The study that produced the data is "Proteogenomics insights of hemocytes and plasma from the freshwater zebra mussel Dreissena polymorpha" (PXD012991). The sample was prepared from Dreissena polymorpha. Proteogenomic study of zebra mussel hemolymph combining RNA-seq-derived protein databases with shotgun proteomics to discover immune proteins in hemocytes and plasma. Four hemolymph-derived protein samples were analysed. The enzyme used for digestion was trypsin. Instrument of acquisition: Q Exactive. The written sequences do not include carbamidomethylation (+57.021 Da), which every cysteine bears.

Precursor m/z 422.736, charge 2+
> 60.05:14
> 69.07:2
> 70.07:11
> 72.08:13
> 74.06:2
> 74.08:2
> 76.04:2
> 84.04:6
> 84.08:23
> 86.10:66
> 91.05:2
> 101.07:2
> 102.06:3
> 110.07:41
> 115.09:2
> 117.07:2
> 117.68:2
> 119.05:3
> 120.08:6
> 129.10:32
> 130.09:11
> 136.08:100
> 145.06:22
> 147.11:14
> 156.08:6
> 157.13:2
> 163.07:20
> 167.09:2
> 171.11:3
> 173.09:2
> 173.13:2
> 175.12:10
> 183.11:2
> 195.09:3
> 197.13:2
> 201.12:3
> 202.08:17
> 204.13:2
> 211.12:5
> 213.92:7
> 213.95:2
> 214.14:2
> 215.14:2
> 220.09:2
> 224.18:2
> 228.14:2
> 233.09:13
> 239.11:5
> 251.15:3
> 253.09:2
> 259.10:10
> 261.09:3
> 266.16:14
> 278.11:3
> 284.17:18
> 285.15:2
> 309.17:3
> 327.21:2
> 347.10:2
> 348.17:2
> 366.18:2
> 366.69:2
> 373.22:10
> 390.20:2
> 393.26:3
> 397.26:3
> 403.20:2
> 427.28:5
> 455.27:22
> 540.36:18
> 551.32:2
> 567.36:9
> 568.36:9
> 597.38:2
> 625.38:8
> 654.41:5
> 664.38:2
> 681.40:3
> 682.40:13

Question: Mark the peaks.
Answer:
- 147.11: y1 +K
- 284.17: y2 +H
- 397.26: y3 +I
- 567.36: y5 +GL
- 681.40: y6 +N
- 278.11: b2 +YN
- 129.10: y1-H2O
- 130.09: y1-NH3
- 266.16: y2-H2O
- 664.38: y6-NH3
- 261.09: b2-NH3
- 285.15: int NGL
- 84.08: imm K-NH3
- 86.10: imm L/I
- 110.07: imm H
- 136.08: imm Y

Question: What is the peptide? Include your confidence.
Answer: YNGLIHK
How sure: very likely, 95%